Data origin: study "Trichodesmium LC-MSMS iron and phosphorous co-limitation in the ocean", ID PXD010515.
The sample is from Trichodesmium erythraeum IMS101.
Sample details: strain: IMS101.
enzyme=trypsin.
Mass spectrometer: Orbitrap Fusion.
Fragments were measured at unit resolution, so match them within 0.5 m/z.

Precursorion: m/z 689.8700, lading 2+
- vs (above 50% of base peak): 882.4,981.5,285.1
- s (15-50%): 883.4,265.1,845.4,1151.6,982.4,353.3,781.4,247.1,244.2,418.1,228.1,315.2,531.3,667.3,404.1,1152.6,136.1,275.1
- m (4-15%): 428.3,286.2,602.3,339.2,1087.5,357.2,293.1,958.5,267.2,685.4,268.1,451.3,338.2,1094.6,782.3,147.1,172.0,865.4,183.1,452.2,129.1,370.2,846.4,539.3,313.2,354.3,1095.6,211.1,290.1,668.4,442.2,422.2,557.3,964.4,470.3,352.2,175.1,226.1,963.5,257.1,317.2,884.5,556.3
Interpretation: LNGLVTNSEIYR
How sure: 99%
Formula: C60H99N17O20
Theoretical neutral mass: 1377.7252 Da
Precursor error: +0.2 ppm
Intensity explained: 52%
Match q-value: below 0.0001
Protein: Cobalamin biosynthesis protein CobW (Tery_1027, Q117C2)
Location: 274-285
Stretches of unproven order: L1-N2, S8-E9
Assignments: 136.1 = immonium Y, 175.1 = y1, 211.1 = b2-NH3, 228.1 = b2, 257.1 = a3, 267.2 = b3-H2O, 285.1 = b3, 338.2 = y2, 370.2 = a4, 451.3 = y3, 667.3 = y5, 668.4 = y5 isotope, 781.4 = y6, 782.3 = y6 isotope, 865.4 = y7-NH3, 882.4 = y7, 883.4 = y7 isotope, 963.5 = y8-H2O, 964.4 = y8-NH3, 981.5 = y8, 982.4 = y8 isotope, 1094.6 = y9, 1095.6 = y9 isotope, 1151.6 = y10, 1152.6 = y10 isotope